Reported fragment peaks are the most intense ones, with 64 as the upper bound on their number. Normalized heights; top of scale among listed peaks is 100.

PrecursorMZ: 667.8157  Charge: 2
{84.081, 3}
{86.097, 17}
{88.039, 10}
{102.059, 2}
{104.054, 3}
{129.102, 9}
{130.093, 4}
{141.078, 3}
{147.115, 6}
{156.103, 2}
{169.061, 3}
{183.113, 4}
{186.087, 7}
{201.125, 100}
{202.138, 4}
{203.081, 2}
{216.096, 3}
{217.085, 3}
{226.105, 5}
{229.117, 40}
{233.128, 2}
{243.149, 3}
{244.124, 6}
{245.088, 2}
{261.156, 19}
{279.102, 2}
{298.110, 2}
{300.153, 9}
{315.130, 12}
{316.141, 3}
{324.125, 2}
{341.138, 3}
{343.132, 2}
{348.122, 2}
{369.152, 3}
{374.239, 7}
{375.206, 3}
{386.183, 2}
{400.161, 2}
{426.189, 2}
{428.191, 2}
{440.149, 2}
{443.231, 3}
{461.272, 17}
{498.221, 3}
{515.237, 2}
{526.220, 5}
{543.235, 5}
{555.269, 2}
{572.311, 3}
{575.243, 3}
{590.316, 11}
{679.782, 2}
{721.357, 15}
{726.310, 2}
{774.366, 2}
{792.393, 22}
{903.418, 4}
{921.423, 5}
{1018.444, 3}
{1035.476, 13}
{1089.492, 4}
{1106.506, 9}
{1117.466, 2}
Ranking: {"DLANEAMESLNK": "99%"}
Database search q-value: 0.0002; Protein's organism: Apis mellifera; Termini: one end was not made by the enzyme
Fragment matches: 147.115: y1 | 261.156: y2 | 374.239: y3 | 461.272: y4 | 590.316: y5 | 721.357: y6 | 792.393: y7 | 921.423: y8 | 1035.476: y9 | 1106.506: y10 | 229.117: b2 | 300.153: b3 | 543.235: b5 | 129.102: y1-H2O | 243.149: y2-H2O | 244.124: y2-NH3 | 572.311: y5-H2O | 774.366: y7-H2O | 903.418: y8-H2O | 1018.444: y9-NH3 | 1089.492: y10-NH3 | 526.220: b5-NH3 | 88.039: a1 | 201.125: a2 | 515.237: a5 | 186.087: AN internal | 203.081: AM internal | 217.085: ES internal | 315.130: ANE internal | 348.122: MES internal | 84.081: imm. K-NH3 | 86.097: imm. L/I | 104.054: imm. M

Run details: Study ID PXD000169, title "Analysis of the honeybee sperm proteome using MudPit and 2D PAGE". Organism(s): Apis mellifera. Sample details: material: sperm; time: adult male, 2-3 weeks after emergence; method: MudPIT, strong cation exchange then C18, Agilent QTOF. The protease here was trypsin.